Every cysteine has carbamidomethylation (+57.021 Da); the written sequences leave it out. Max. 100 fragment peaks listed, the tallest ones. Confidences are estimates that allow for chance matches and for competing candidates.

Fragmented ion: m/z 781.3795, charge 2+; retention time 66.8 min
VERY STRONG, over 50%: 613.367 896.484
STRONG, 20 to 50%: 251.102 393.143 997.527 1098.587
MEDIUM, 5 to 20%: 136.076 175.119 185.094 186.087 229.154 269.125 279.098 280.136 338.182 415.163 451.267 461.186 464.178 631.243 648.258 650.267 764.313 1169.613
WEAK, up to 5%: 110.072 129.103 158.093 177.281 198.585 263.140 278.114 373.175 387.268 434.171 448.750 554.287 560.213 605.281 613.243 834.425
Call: DYNATTPADPEVIR
Certainty: confident
Error: +1.6 ppm | Matched intensity: 75% | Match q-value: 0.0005 | Species: Danio rerio | Measured neutral mass: 1560.744 Da | Specificity: one end was not made by the enzyme
Ion assignments:
136.076,immonium Y
158.093,y1-NH3
175.119,y1
186.087,internal NA
251.102,a2
278.114,internal YN
279.098,b2
387.268,y3
393.143,b3
448.750,y8(2+)
464.178,b4
613.367,y5
648.258,b6-H2O
896.484,y8
997.527,y9
1098.587,y10
1169.613,y11

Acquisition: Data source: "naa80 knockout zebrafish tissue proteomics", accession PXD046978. Source species: Danio rerio. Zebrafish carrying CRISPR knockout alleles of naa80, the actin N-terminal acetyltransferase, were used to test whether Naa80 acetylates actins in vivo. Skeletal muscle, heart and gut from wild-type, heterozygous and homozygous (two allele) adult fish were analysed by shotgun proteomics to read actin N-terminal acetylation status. The sample: material: gut; genotype: wild type. The proteins underwent trypsin digestion. Fragment spectra were generated by HCD and measured on Orbitrap Exploris 480.